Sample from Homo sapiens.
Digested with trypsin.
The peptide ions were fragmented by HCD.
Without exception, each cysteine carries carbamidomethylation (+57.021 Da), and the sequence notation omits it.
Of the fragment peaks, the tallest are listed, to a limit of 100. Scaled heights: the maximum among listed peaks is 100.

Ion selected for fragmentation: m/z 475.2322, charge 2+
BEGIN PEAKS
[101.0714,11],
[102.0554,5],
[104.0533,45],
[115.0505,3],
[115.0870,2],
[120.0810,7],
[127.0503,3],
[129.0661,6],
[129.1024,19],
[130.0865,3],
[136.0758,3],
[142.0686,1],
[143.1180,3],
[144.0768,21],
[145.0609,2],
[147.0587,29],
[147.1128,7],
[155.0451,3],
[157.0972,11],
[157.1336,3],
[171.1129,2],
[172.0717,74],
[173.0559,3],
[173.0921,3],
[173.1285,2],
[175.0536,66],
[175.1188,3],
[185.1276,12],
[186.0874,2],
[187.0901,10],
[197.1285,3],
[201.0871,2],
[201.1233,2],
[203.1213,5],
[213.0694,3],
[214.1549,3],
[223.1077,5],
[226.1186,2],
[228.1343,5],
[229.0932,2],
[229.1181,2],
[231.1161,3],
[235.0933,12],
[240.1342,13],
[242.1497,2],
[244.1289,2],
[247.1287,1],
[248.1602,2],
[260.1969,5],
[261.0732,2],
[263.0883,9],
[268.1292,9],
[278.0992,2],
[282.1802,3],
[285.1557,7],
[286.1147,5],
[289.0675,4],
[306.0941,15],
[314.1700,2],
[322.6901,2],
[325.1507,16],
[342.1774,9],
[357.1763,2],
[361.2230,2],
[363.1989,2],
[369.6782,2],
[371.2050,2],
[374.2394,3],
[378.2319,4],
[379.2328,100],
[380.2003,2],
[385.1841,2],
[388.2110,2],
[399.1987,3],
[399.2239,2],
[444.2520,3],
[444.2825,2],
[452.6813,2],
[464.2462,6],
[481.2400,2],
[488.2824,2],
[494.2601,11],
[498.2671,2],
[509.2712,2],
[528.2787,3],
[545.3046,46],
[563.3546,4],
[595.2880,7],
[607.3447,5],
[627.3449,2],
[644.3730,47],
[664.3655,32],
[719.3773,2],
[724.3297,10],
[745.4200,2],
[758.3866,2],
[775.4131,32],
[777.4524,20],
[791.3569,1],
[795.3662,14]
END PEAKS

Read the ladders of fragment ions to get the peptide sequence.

Precursor m/z = 475.2322, charge = 2+, neutral mass = 948.450 Da.

y series, read from the C-terminus, beginning at water plus a proton (19.018):
y1 147.1128: +128.0950 = K
y2 260.1969: +113.0841 = L/I
y3 374.2394: +114.0425 = N
y4 488.2824: +114.0430 = N
y5 545.3046: +57.0222 = G
y6 644.3730: +99.0684 = V
y7 775.4131: +131.0401 = M
MH+ - last y ion: 174.04 = residues left unassigned

b-ion ladder, read starting at the N-terminus, from a single proton (1.007):
b ion 175.0536: +174.0463 = perhaps S + S
b ion 306.0941: +131.0405 = M

Partial sequence: [174.0463 Da]MVGNNLK. I and L are not distinguished.

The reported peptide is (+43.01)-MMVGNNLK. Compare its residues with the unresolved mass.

174.0463: (+43.01)-M, 174.046 by calculation
Peptide mass: 948.452 Da (calculated).

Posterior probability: 99%
Peak labels: b(1) 175.0536, y(6) 644.3730, y(5) 545.3046, imm M 104.0533, y(7) 775.4131, a(1) 147.0587, y(1)-H2O 129.1024, b(2) 306.0941, internal NNL 342.1774, y(1) 147.1128, internal GNN 286.1147, y(2) 260.1969, y(3) 374.2394, y(1)-NH3 130.0865, internal GNNL 399.1987, y(5)-NH3 528.2787, y(4) 488.2824, y(6) 2+ 322.6901, internal VGNN 385.1841, a(2) 278.0992, y(6)-NH3 627.3449, y(7)-NH3 758.3866, y(7) 2+ 388.2110